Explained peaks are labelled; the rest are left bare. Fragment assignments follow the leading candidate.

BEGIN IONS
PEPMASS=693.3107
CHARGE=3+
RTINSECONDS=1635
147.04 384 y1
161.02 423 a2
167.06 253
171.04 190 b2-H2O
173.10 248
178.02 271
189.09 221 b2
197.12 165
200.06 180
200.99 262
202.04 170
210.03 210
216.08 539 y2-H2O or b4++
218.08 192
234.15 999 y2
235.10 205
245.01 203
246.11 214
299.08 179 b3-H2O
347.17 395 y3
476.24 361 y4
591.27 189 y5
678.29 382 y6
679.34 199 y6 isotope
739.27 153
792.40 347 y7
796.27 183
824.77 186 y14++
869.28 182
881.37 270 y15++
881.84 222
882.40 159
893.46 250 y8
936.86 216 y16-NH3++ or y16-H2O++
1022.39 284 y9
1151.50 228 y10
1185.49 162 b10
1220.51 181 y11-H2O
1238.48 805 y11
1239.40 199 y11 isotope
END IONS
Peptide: TSQLTDH[Carbamidomethyl]SEETNSDELSK - toss-up; or TSQLTD[Carbamidomethyl]HSEETNSDELSK - long shot
Positional isomers that this scan does not fully resolve.
Observed mass: 2076.910 Da

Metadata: Proteins were digested with trypsin. Fragmentation mode: HCD. Fragment masses are of low resolution, good to about 0.5 m/z.